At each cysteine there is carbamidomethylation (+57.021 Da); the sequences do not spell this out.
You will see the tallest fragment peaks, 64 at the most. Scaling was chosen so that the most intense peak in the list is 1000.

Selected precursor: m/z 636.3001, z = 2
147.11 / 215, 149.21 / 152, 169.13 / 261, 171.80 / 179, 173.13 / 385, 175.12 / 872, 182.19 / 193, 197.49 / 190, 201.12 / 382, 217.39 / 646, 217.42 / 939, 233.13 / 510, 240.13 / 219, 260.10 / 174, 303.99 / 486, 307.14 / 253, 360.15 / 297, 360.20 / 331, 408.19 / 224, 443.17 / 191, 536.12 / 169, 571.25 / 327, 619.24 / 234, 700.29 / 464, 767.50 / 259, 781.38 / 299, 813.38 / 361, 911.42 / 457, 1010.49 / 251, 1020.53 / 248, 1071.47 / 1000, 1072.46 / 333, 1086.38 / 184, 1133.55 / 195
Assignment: VTGSNLEYTCK [0.99]
Mods: only the fixed ones | Chemical formula: C53H86N14O20S | Calculated monoisotopic mass: 1270.5864 Da | Precursor mass error: -0.6 ppm | Explained intensity: 35% | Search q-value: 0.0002 | Order taken from the database: V1-T2, G3-N5
Annotation:
147.11 / 215 (y1), 149.21 / 152 (unassigned), 169.13 / 261 (unassigned), 171.80 / 179 (unassigned), 173.13 / 385 (a2), 175.12 / 872 (unassigned), 182.19 / 193 (unassigned), 197.49 / 190 (unassigned), 201.12 / 382 (b2), 217.39 / 646 (unassigned), 217.42 / 939 (unassigned), 233.13 / 510 (unassigned), 240.13 / 219 (b3-H2O), 260.10 / 174 (unassigned), 303.99 / 486 (unassigned), 307.14 / 253 (y2), 360.15 / 297 (internal TGSN), 360.20 / 331 (unassigned), 408.19 / 224 (y3), 443.17 / 191 (unassigned), 536.12 / 169 (unassigned), 571.25 / 327 (y4), 619.24 / 234 (unassigned), 700.29 / 464 (y5), 767.50 / 259 (unassigned), 781.38 / 299 (unassigned), 813.38 / 361 (y6), 911.42 / 457 (unassigned), 1010.49 / 251 (unassigned), 1020.53 / 248 (unassigned), 1071.47 / 1000 (y9), 1072.46 / 333 (unassigned), 1086.38 / 184 (unassigned), 1133.55 / 195 (unassigned)

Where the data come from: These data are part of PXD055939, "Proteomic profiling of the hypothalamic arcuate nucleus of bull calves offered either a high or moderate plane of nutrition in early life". organism=Bos taurus. Experimental condition: material: hypothalamic arcuate nucleus. Enzyme: trypsin. Instrument and fragmentation method: Q Exactive HF, HCD.